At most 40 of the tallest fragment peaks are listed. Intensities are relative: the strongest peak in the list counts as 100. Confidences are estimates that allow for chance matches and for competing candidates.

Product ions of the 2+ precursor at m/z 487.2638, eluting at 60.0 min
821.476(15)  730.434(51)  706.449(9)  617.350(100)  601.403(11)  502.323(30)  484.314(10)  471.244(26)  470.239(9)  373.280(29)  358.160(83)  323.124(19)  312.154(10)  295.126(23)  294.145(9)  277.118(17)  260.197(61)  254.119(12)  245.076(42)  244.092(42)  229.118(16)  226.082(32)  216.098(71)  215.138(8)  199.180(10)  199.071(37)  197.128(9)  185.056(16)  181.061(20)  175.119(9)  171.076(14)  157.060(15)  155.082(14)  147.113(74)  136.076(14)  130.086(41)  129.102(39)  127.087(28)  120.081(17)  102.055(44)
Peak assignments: 617.350 = y5; 358.160 = internal EID; 147.113 = y1; 216.098 = a2; 260.197 = y2; 730.434 = y6; 102.055 = E immonium; 244.092 = b2; 245.076 = internal DE; 130.086 = y1-NH3; 129.102 = y1-H2O; 226.082 = b2-H2O; 502.323 = y4; 373.280 = y3; 471.244 = internal IDEL; 229.118 = internal ID; 484.314 = y4-H2O
Putative peptide: NEIDELLK
Match confidence: confident, 99%
Modifications: none
Molecular formula: C42H72N10O16
Error: +0.3 ppm
Share of listed intensity explained: 69%
Cleavages seen: 6 of 7
Precursor neutral mass: 972.513 Da
Stretches of unproven order: N1-E2

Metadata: The sample was sourced from Drosophila melanogaster. The peptides come from proteins digested with trypsin. Mass spectrometer: Q Exactive. Fragmentation method: HCD.